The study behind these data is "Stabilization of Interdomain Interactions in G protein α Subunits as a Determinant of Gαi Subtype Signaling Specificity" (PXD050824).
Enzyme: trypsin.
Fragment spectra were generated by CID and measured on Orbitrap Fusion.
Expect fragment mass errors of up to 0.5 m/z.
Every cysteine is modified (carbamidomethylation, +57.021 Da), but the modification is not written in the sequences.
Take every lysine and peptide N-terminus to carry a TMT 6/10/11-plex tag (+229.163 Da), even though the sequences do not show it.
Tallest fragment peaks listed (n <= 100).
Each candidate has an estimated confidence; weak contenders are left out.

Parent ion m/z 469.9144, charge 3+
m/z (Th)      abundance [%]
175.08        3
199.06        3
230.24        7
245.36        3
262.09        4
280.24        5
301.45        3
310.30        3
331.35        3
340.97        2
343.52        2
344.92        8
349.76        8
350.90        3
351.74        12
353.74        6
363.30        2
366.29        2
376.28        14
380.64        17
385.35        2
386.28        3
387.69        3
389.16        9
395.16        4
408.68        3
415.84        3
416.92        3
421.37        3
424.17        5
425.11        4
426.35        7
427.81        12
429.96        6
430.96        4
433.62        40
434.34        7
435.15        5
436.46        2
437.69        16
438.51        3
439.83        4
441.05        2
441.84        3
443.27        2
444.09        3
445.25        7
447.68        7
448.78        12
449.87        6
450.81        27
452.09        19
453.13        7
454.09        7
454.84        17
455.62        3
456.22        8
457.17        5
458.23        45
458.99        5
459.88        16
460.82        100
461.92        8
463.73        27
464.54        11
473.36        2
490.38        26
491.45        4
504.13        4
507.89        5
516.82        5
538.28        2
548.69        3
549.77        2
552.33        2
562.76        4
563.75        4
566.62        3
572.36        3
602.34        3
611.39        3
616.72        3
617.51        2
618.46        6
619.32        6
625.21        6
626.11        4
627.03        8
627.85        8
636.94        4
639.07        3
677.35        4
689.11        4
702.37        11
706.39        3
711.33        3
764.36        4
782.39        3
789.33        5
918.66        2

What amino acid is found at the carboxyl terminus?
K, that is, lysine.

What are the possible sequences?
* NTPCSENK	0.99

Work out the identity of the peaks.
m/z 433.62: y5^2
m/z 450.81: b6-H2O^2
m/z 490.38: y2
m/z 459.88: b6^2
m/z 376.28: y1
m/z 351.74: b4^2
m/z 702.37: b4
m/z 445.25: b2
m/z 789.33: b5
m/z 491.45: y2 isotope
m/z 706.39: y4

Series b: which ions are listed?
b2, b4, b5 and b6.